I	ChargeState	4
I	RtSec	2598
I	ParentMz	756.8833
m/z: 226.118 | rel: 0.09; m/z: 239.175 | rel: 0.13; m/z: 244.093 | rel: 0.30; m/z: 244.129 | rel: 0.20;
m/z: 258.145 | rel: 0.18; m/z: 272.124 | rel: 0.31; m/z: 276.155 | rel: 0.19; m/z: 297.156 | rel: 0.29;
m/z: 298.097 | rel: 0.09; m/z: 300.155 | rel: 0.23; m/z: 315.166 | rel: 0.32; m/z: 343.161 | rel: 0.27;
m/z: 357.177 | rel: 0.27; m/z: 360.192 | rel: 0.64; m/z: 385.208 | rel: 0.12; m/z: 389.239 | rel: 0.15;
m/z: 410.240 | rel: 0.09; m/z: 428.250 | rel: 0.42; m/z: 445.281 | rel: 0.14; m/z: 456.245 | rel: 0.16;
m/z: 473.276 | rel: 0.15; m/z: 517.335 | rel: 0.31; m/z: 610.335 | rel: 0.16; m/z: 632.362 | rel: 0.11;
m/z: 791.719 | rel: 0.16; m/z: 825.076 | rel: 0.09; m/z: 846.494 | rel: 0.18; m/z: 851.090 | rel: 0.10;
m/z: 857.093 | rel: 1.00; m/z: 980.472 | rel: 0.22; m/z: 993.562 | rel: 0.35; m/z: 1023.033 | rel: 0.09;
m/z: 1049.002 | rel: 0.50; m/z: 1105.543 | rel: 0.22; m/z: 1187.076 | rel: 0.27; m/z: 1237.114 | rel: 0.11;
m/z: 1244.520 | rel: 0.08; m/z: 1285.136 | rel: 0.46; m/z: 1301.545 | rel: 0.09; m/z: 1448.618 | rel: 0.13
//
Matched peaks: {"y2": 276.155, "y3": 389.239, "y4": 517.335, "y5": 632.362, "y7": 846.494, "y8": 993.562, "y16++": 980.472, "y17++": 1049.002, "y18++": 1105.543, "y19++": 1187.076, "y19+++": 791.719, "y21++": 1285.136, "y21+++": 857.093, "b3": 300.155, "b4": 357.177, "b5": 456.245, "y2-H2O": 258.145, "a5": 428.250, "int ADG": 244.093, "int DK": 244.129, "int DGV": 272.124, "int HC(cam)": 298.097, "int ADGV": 343.161, "int PVY": 360.192, "int PVYI": 473.276, "int PVYIH": 610.335}
Candidates, best first: {"LADGVPVYIHC(cam)SEEEGFKFTIDKLEK": "99%"}
PTMs: carbamidomethylation on C11
Formula: C137H210N32O43S
Monoisotopic mass: 3023.4950 Da
Precursor error: +3.0 ppm
Backbone bonds with an ion: 13 of 25
Protein: Aminotransferase (Cthe_0755, A3DDG1)
Residues: 133-158
Organism: Acetivibrio thermocellus
Precursor neutral mass: 3023.504 Da

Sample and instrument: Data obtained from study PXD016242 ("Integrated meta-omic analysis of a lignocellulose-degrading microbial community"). Recorded for this sample: organism: SEM1b microbial consortium (Ruminiclostridium thermocellum, Coprothermobacter proteolyticus, Methanothermobacter thermautotrophicus and others); material: cells from culture; medium: spruce cellulose medium; time: 23 h. Proteins were proteolysed with trypsin. Fragmentation by HCD; spectra measured on Q Exactive.